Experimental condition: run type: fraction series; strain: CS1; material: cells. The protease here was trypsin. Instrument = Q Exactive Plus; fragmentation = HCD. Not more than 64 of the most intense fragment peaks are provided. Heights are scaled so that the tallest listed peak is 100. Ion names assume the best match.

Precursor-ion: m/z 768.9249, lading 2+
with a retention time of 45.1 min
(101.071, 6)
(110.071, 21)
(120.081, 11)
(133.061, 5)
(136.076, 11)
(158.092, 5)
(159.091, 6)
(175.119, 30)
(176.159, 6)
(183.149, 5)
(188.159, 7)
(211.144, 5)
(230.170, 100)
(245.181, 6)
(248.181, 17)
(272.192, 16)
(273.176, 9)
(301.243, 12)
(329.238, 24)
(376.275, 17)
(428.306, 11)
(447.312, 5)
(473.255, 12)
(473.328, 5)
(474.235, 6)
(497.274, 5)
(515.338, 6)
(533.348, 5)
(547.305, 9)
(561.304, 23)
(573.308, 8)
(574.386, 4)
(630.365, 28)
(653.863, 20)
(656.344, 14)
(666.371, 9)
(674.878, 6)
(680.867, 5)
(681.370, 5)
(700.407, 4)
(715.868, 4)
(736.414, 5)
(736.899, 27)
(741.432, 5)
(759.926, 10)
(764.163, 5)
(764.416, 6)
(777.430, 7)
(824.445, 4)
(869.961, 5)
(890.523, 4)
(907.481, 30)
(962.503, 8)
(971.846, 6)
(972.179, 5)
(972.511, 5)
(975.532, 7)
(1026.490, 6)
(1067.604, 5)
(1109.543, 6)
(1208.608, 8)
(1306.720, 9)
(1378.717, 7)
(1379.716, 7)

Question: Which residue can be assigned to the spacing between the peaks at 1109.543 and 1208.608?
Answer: Taking the difference yields 99.065, in agreement with valine (V), residue mass 99.068.

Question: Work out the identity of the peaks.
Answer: 175.119 is y(1), 907.481 is y(7), 1109.543 is y(9), 1208.608 is y(10), 329.238 is b(1), 428.306 is b(2), 515.338 is b(3), 630.365 is b(4), 777.430 is b(5), 890.523 is b(6), 158.092 is y(1)-17, 301.243 is a(1), 101.071 is imm Q, 120.081 is imm F, 230.170 is tag ion

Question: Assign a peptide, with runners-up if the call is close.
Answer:
- (tmt)-VVSN(deam)FIC(cam)QALR	99%

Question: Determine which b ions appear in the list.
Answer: b1, b2, b3, b4, b5 and b6.

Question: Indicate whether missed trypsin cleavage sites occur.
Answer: No.

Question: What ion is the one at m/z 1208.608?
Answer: Assignment for m/z 1208.608: y(10), i.e. the last 10 residues (VSNFICQALR), charge 1+.